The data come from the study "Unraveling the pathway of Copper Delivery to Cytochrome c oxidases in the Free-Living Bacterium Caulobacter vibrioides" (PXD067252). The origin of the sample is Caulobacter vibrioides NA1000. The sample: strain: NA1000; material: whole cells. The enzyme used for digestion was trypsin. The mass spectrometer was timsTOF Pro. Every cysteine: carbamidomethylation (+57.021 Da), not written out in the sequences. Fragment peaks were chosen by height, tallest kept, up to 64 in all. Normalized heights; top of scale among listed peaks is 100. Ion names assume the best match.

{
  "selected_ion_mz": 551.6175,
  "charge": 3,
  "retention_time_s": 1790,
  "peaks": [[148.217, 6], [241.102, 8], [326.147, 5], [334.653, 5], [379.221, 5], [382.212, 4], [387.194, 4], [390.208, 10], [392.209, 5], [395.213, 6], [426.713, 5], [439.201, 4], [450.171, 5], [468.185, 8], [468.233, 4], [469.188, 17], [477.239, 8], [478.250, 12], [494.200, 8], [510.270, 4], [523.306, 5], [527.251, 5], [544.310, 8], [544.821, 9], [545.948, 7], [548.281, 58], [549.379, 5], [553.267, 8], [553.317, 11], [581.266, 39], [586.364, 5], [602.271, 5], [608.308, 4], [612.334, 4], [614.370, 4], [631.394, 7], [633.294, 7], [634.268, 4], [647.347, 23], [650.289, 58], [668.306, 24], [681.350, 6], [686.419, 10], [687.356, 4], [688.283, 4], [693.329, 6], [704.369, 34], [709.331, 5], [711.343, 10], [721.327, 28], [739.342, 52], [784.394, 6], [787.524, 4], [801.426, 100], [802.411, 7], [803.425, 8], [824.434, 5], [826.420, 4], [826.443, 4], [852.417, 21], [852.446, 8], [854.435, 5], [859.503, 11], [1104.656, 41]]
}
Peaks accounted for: 390.208 y4, 477.239 y5 +S, 548.281 y6 +A, 647.347 y7 +V, 704.369 y8 +G, 801.426 y9 +P, 468.185 b5, 581.266 b6 +L, 668.306 b7 +S, 334.653 b7^2+, 739.342 b8 +A, 852.417 b9 +I, 426.713 b9^2+, 687.356 y8-NH3, 784.394 y9-NH3, 392.209 y9-H2O^2+, 450.171 b5-H2O, 650.289 b7-H2O, 721.327 b8-H2O, 711.343 a8, 545.948 precursor-NH3^3+
Rank 1: HGSADLSAIPGVASGGTR [0.99]
Modified residues: none
Precursor mass error: +1.7 ppm
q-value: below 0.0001
From protein: Capsular polysaccharide biosynthesis protein (CCNA_01924, A0A0H3C935)
Order not shown by the fragments: H1-D5, G15-R18